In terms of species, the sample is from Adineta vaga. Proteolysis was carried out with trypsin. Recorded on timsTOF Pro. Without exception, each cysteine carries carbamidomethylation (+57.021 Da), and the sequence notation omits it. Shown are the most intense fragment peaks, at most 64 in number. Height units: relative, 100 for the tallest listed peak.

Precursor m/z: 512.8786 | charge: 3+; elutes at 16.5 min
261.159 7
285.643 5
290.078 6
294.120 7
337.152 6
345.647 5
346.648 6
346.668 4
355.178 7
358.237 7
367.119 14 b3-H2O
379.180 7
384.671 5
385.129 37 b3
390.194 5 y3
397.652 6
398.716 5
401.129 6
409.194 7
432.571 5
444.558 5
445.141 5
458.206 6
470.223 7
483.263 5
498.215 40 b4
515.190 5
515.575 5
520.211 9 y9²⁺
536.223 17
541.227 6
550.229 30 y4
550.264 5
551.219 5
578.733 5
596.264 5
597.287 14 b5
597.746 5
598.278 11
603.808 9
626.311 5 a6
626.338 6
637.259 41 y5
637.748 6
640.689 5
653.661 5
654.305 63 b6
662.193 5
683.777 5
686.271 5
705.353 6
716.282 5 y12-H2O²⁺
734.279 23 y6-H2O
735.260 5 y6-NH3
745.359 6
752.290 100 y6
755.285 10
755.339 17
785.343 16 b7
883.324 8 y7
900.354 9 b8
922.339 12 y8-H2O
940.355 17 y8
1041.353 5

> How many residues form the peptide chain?
Residue count: 13.

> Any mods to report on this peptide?
None.

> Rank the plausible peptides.
- SCHLVGMDSCQDK (prob. 99%)

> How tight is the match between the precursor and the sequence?
theoretical_mz=512.8795; error=-1.8 ppm.